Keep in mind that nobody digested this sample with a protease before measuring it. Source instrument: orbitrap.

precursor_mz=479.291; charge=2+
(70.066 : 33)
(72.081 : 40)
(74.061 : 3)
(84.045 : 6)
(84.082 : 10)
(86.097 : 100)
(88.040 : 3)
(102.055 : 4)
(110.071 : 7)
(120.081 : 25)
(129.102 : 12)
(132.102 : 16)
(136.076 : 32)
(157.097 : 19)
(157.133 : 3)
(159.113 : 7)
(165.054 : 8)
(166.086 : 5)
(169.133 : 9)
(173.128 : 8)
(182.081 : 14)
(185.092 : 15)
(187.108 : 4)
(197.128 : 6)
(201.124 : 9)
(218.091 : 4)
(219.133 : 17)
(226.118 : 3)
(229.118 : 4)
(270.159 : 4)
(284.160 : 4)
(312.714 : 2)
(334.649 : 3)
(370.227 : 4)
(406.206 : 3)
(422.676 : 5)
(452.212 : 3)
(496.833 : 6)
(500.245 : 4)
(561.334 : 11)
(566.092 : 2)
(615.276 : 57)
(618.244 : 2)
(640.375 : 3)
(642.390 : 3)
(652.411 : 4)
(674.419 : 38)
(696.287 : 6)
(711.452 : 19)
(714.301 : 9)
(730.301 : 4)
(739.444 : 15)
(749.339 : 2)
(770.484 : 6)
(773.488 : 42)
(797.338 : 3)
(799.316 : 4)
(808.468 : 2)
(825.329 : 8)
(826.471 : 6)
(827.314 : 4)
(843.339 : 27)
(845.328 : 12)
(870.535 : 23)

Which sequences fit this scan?
SPVLRSVSI, 99%

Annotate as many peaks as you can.
132.102,y1
219.133,y2
561.334,y5
674.419,y6
773.488,y7
870.535,y8
185.092,b2
284.160,b3
640.375,b6
739.444,b7
370.227,b7^2
826.471,b8
201.124,y2-18
808.468,b8-18
157.097,a2
711.452,a7
159.113,int SV-28
169.133,int PV-28
187.108,int SV
197.128,int PV
652.411,int PVLRSV
70.066,imm P
72.081,imm V
86.097,imm L/I